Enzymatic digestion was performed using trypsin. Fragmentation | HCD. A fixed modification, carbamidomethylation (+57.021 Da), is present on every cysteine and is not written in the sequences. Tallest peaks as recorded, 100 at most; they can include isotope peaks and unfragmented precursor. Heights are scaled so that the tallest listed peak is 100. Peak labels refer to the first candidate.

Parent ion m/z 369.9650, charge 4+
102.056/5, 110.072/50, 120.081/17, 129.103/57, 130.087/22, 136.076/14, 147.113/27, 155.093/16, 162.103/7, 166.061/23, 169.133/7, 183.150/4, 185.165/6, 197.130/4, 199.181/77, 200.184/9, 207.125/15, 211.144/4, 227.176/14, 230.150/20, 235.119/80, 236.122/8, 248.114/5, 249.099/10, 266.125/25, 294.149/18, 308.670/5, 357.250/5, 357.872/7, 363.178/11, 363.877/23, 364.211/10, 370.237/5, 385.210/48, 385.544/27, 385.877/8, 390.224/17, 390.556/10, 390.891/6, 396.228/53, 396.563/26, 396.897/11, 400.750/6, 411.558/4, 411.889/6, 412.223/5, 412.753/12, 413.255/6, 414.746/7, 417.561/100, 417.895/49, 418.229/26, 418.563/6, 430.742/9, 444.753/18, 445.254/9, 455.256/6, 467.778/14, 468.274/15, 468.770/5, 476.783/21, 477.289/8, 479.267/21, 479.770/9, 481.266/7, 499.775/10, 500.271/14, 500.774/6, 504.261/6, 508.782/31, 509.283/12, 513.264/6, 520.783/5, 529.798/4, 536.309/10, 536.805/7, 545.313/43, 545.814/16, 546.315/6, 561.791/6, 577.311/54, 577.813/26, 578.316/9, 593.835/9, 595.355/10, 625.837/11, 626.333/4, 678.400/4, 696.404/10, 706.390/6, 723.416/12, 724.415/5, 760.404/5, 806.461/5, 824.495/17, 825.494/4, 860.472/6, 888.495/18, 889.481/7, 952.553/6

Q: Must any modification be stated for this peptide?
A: Yes, namely oxidation on M11.

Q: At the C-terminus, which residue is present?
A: Lysine, K.

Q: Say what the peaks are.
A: 147.113 (y(1)), 294.149 (y(2)), 396.228 (y(6) 2+), 888.495 (y(7)), 444.753 (y(7) 2+), 508.782 (y(8) 2+), 577.311 (y(9) 2+), 385.210 (y(9) 3+), 625.837 (y(10) 2+), 417.561 (y(10) 3+), 455.256 (y(11) 3+), 227.176 (b(2)), 129.103 (y(1)-H2O), 130.087 (y(1)-NH3), 230.150 (y(2)-CH4SO), 952.553 (y(8)-CH4SO), 476.783 (y(8)-CH4SO 2+), 499.775 (y(8)-H2O 2+), 500.271 (y(8)-NH3 2+), 545.313 (y(9)-CH4SO 2+), 593.835 (y(10)-CH4SO 2+), 824.495 (b(7)-H2O), 412.753 (b(7)-H2O 2+), 199.181 (a(2)), 183.150 (internal-LP-CO), 207.125 (internal-PH-CO), 211.144 (internal-LP), 235.119 (internal-PH), 266.125 (internal-HQ), 363.178 (internal-PHQ), 595.355 (internal-PRIVE), 102.056 (E immonium), 110.072 (H immonium), 200.184 (a(2) iso1), 236.122 (internal-PH iso1), 385.544 (y(9) 3+ iso1), 385.877 (y(9) 3+ iso2), 413.255 (b(7)-H2O 2+ iso1), 417.895 (y(10) 3+ iso1), 418.229 (y(10) 3+ iso2), 418.563 (y(10) 3+ iso3), 445.254 (y(7) 2+ iso1), 477.289 (y(8)-CH4SO 2+ iso1), 500.774 (y(8)-NH3 2+ iso1), 509.283 (y(8) 2+ iso1), 545.814 (y(9)-CH4SO 2+ iso1), 546.315 (y(9)-CH4SO 2+ iso2), 577.813 (y(9) 2+ iso1), 578.316 (y(9) 2+ iso2), 626.333 (y(10) 2+ iso1), 825.494 (b(7)-H2O iso1)

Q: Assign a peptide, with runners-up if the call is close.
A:
1. LLPHQPRIVEM[Oxidation]K [confident]

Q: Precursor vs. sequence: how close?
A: The calculated m/z equals 369.9643; accordingly, the error equals +1.8 ppm.